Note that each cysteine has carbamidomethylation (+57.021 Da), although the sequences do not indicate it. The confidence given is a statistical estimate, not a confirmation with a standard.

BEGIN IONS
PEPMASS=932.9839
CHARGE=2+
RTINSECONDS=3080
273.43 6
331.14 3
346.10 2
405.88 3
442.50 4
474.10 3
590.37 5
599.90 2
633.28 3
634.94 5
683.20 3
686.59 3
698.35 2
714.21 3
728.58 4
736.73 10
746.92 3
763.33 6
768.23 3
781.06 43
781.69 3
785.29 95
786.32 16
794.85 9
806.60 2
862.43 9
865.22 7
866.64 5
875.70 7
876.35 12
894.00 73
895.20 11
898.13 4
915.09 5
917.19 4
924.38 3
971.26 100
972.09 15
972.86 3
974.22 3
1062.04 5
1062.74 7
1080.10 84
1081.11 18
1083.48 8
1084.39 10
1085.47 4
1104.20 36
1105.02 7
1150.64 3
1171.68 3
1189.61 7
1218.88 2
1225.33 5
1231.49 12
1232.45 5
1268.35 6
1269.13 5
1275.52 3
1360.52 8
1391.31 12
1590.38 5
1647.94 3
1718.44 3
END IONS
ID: EFVEEFIWPTLQAGAK
ID confidence: confident, 99%
Modified residues: none; Monoisotopic mass: 1863.9407 Da; Error: +6.7 ppm; Bond coverage: 9 of 15; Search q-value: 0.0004; Measured neutral mass: 1863.953 Da
Fragment annotation: 346.10 (y4), 474.10 (y5), 736.73 (y13-H2O(2+) or y13-NH3(2+)), 768.23 (y8-NH3), 781.06 (b6), 785.29 (y8), 786.32 (y8+i), 794.85 (y14(2+)), 876.35 (b7-H2O), 894.00 (b7), 971.26 (y9), 972.09 (y9+i), 1080.10 (b8), 1081.11 (b8+i), 1084.39 (y10), 1085.47 (y10+i), 1231.49 (y11), 1232.45 (y11+i), 1360.52 (y12), 1391.31 (b11), 1590.38 (b13)

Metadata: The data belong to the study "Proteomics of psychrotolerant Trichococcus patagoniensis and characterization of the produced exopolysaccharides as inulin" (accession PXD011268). Material from Trichococcus patagoniensis was analysed. Sample details: strain: DSM 18806T; material: cells; treatment: growth at 30 °C; extract: French press lysate, in-gel tryptic digest; fraction: gel slice b. Proteolytic enzyme: trypsin. Instrument = LTQ Orbitrap; fragmentation = CID. Low-resolution MS/MS; allow 0.5 m/z on fragment masses.